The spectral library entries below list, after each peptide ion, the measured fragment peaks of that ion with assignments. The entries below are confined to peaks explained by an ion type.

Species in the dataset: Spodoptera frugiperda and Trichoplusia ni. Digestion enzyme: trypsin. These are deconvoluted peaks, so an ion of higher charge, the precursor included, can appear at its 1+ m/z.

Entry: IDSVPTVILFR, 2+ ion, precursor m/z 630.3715
[
> 158.092 1 y1-NH3
> 171.113 3 int(PT-CO)
> 175.119 8 y1
> 181.097 3 int(PT-H2O)
> 199.108 4 int(PT)
> 201.123 9 a2
> 203.066 3 int(DS)
> 229.118 27 b2
> 280.165 5 int(VPT-H2O)
> 298.140 40 b3-H2O
> 298.176 7 int(VPT)
> 305.160 2 y2-NH3
> 316.150 21 b3
> 322.187 3 y2
> 397.208 3 b4-H2O
> 411.260 7 int(PTVI)
> 418.245 2 y3-NH3
> 435.271 4 y3
> 524.345 3 int(PTVIL)
> 548.355 6 y4
> 647.424 7 y5
> 748.470 8 y6
> 827.513 2 y7-H2O
> 828.503 4 y7-NH3
> 845.523 100 y7
> 944.591 2 y8
> 1031.624 12 y9
> 1146.650 7 y10
]
Match probability: 99%

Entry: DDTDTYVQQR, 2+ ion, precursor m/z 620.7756
[
> 136.076 20 immonium Y
> 158.093 19 y1-NH3
> 175.119 100 y1
> 189.087 10 int(DT-CO)
> 199.072 12 int(DT-H2O)
> 203.066 33 a2
> 217.082 32 int(DT)
> 231.061 53 b2
> 235.144 14 int(YV-CO)
> 263.139 26 int(YV)
> 286.151 11 y2-NH3
> 300.119 11 int(TDT-H2O)
> 303.177 22 y2
> 314.098 17 b3-H2O
> 318.131 8 int(TDT)
> 332.109 12 b3
> 413.225 6 y3-H2O
> 414.209 11 y3-NH3
> 431.237 49 y3
> 530.305 68 y4
> 693.367 66 y5
> 794.416 63 y6
> 891.429 12 y7-H2O
> 909.442 40 y7
> 1010.493 14 y8
]
Match probability: 99%

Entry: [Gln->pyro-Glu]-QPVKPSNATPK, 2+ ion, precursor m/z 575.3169
[
> 129.102 100 y1-H2O
> 130.086 7 y1-NH3
> 147.113 16 y1
> 181.097 7 a2
> 209.092 8 b2
> 226.155 13 y2-H2O
> 244.165 47 y2
> 273.119 3 int(SNA)
> 299.135 3 int(PSN)
> 345.212 4 y3
> 370.172 6 int(PSNA)
> 471.219 9 int(PSNAT)
> 599.314 5 y6-H2O
> 617.323 2 y6
> 696.367 10 y7-H2O
> 714.376 22 y7
> 788.389 2 b8-NH3
> 805.418 3 b8
> 842.472 5 y8
> 888.453 5 b9-H2O
> 906.472 2 b9
> 1149.623 14 prec
]
Match probability: 99%

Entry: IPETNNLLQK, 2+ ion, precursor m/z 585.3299
[
> 129.102 37 y1-H2O
> 130.086 27 y1-NH3
> 147.113 44 y1
> 183.149 19 a2
> 199.108 55 int(PE-CO)
> 211.144 11 b2
> 216.098 4 int(TN)
> 227.103 49 int(PE)
> 229.093 5 int(NN)
> 242.150 9 int(LQ)
> 257.161 20 y2-H2O
> 258.145 40 y2-NH3
> 275.171 23 y2
> 328.150 11 int(PET)
> 330.140 6 int(TNN)
> 341.219 4 int(NLL)
> 342.177 9 int(NNL)
> 388.255 21 y3
> 443.226 10 int(TNNL)
> 501.339 9 y4
> 556.234 15 int(PETNN)
> 615.381 8 y5
> 641.326 9 a6
> 651.306 7 b6-H2O
> 652.295 14 b6-NH3
> 669.319 33 b6
> 729.428 12 y6
> 754.409 7 a7
> 765.378 10 b7-NH3
> 782.404 11 b7
> 813.447 8 y7-NH3
> 830.472 71 y7
> 941.503 7 y8-H2O
> 942.496 9 y8-NH3
> 959.515 49 y8
> 1038.553 32 y9-H2O
> 1039.544 4 y9-NH3
> 1056.568 100 y9
]
Match probability: 99%

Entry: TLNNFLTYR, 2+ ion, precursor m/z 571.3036
[
> 120.081 25 immonium F
> 136.076 21 immonium Y
> 158.092 4 y1-NH3
> 175.119 25 y1
> 187.144 100 a2
> 197.128 4 b2-H2O
> 200.139 5 int(LN-CO)
> 215.139 17 b2
> 228.134 5 int(LN)
> 229.093 8 int(NN)
> 265.118 3 int(TY)
> 321.155 3 y2-NH3
> 338.182 6 y2
> 376.161 6 int(NNF)
> 422.201 3 y3-NH3
> 439.229 15 y3
> 552.314 20 y4
> 699.381 15 y5
> 796.398 3 y6-NH3
> 813.423 16 y6
> 910.437 13 y7-NH3
> 927.467 53 y7
]
Match probability: 99%